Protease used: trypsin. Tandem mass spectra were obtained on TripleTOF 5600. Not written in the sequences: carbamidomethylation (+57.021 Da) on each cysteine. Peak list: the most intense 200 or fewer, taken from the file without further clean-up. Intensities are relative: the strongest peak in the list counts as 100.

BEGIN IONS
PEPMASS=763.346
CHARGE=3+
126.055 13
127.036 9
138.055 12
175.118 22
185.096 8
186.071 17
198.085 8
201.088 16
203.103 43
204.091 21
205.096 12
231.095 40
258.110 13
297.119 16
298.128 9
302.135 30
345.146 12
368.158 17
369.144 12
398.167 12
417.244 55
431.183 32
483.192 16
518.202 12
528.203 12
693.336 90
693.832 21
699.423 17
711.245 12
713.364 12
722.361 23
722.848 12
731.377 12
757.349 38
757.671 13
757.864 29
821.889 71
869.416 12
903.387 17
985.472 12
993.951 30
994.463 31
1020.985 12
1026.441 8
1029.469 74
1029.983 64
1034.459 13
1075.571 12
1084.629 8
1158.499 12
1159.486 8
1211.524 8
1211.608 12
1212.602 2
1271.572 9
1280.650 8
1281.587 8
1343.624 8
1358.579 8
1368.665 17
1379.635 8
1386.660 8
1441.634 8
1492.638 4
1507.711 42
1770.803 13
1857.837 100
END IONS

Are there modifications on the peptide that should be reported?
No, none to report.

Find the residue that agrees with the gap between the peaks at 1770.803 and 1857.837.
The distance between the peaks is 87.034, which fits the residue mass of serine (S), 87.032.

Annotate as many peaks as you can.
y1 +R (175.118), y3 +LE (417.244), y12^2+ (693.336), y13^2+ +Q (757.349), y14^2+ +E (821.889), y15 +Q (1770.803), y16 +S (1857.837), y17^2+ +E (993.951), y18^2+ +A (1029.469), b2 +TE (231.095), b3 +A (302.135), b4 +E (431.183), b5 +S (518.202), b11 (1158.499), y11-NH3 (1271.572), a2 (203.103), precursor-NH3^3+ (757.671), EA internal (201.088), QE internal (258.110), y12^2+ isotope (693.832)

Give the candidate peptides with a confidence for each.
TEAESQEQPSANCRPADLER
Reliability: confident

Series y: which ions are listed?
y1, y3, y12, y13, y14, y15, y16, y17 and y18.

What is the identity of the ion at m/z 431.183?
The annotation at m/z 431.183 is b4, which stands for the first 4 residues (TEAE), charge 1+.

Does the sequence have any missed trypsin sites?
None were missed.